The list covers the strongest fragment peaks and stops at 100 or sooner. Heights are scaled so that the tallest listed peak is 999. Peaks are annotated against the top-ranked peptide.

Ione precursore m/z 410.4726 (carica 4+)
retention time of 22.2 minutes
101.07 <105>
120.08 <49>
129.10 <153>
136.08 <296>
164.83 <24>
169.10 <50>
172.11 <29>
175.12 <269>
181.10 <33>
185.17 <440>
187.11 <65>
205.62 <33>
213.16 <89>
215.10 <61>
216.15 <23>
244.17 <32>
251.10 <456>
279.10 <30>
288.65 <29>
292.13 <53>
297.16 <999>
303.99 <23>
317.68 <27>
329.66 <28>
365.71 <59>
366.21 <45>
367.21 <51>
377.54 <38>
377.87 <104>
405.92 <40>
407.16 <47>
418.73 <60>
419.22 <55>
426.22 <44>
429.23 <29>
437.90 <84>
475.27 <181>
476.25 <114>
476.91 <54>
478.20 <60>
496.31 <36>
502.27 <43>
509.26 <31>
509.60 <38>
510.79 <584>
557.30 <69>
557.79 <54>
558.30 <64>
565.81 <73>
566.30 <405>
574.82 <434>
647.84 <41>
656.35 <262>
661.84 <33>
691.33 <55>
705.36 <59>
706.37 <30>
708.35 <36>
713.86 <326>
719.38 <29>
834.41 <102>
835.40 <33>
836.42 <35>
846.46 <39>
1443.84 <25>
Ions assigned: 175.12 is y1 | 297.16 is y4 2+ | 708.35 is y5 | 418.73 is y6 2+ | 475.27 is y7 2+ | 510.79 is y8 2+ | 574.82 is y9 2+ | 656.35 is y10 2+ | 437.90 is y10 3+ | 713.86 is y11 2+ | 476.25 is y11 3+ | 509.26 is y12 3+ | 213.16 is b2 | 288.65 is y4-NH3 2+ | 502.27 is y8-NH3 2+ | 565.81 is y9-H2O 2+ | 566.30 is y9-NH3 2+ | 705.36 is y11-NH3 2+ | 185.17 is a2 | 187.11 is internal VD-CO | 215.10 is internal VD | 251.10 is internal DY-CO | 279.10 is internal DY | 292.13 is internal YQ | 407.16 is internal DYQ | 478.20 is internal DYQA | 101.07 is imm. Q | 120.08 is imm. F | 136.08 is imm. Y | 509.60 is y12 3+ isotope
ID: LVDYQALKDFRDR
Probability correct: 0.99
Modified residues: none; Monoisotopic mass: 1637.8526 Da; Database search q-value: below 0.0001; Protein match: Pyruvate:ferredoxin oxidoreductase (DEACI_1074, A0A8S0WWS8); Species: Acididesulfobacillus acetoxydans; Neutral mass: 1637.861 Da; Residues the ladder does not order: F10-D12

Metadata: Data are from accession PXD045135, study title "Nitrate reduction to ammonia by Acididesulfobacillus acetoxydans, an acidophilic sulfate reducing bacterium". Sample organism: Acididesulfobacillus acetoxydans. Recorded for this sample: strain: DSM 29876; material: cells; medium: anoxic basal medium with glycerol and yeast extract; time: mid-exponential phase; treatment: nitrate as electron acceptor (20 mM nitrate). enzyme=trypsin. Tandem mass spectra were obtained on Orbitrap Exploris 480 by means of HCD fragmentation.